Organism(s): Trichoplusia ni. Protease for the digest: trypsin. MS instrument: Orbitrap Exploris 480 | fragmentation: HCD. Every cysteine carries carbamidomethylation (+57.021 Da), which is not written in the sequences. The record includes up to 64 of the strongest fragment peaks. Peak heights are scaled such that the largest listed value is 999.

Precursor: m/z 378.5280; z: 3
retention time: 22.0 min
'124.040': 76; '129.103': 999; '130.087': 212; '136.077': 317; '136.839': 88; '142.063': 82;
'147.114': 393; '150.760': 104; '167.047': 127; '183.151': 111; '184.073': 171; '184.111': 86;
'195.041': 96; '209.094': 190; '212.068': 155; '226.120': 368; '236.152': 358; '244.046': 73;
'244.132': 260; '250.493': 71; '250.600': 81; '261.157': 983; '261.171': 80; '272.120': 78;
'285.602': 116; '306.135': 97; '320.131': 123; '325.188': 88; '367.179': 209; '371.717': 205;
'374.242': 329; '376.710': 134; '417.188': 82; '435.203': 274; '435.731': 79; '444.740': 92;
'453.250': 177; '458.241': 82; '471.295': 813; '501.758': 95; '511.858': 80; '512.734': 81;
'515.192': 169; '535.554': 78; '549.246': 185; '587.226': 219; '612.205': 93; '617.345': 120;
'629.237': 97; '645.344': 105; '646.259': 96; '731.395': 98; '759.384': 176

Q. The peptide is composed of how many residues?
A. Residues: 9.

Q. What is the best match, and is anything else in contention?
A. NNYRDPLNK, probability 99%

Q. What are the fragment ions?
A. 129.103 is y1-H2O; 130.087 is y1-NH3; 136.077 is imm. Y; 147.114 is y1; 212.068 is b2-NH3; 236.152 is y4²⁺; 244.132 is y2-NH3; 261.157 is y2; 325.188 is int. PLN; 371.717 is y6²⁺; 374.242 is y3; 435.203 is int. YRD; 444.740 is y7-NH3²⁺; 453.250 is y7²⁺; 471.295 is y4; 501.758 is y8-NH3²⁺; 549.246 is int. NYRD; 646.259 is b5-NH3

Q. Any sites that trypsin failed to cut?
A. Cleavage was missed after R4, for a total of 1.

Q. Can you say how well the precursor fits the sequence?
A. By calculation the m/z is 378.5281, which means an error of -0.3 ppm.

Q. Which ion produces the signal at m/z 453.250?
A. Assignment for m/z 453.250: y7²⁺, i.e. the last 7 residues (YRDPLNK), charge 2+.

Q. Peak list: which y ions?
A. y1, y2, y3, y4, y6 and y7.